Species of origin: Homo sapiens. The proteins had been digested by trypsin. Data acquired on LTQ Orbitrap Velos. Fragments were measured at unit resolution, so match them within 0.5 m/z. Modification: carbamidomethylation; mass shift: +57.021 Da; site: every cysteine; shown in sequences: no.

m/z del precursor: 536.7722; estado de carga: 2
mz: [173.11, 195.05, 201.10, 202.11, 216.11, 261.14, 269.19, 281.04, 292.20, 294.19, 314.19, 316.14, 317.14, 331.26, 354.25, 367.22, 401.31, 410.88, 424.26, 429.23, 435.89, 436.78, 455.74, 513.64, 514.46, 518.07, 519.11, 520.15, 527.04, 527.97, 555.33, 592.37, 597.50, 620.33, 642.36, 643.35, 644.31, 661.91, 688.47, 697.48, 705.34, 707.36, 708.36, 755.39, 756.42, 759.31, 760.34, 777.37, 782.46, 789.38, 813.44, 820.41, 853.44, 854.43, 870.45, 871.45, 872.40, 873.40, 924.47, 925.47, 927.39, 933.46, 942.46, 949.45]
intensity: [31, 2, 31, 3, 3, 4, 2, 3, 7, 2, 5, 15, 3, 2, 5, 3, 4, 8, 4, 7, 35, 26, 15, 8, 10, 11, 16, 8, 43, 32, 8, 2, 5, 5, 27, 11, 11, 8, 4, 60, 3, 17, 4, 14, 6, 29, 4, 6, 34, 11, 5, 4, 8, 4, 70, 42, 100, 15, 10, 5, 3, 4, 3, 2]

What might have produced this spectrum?
TVIDYNGER[Label:13C(6)] (98%)

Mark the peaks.
872.40 -> y7 | 173.11 -> a2 | 201.10 -> b2 | 759.31 -> y6 | 873.40 -> y7 M+1 | 644.31 -> y5 | 292.20 -> y2-H2O | 429.23 -> b4 | 314.19 -> b3 | 760.34 -> y6 M+1 | 367.22 -> y3 | 592.37 -> b5

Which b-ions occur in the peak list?
b2, b3, b4 and b5.

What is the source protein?
Protein disulfide-isomerase (P4HB, P07237), residues 453 to 461.

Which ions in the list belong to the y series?
y3, y5, y6 and y7.

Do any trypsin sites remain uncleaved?
None present.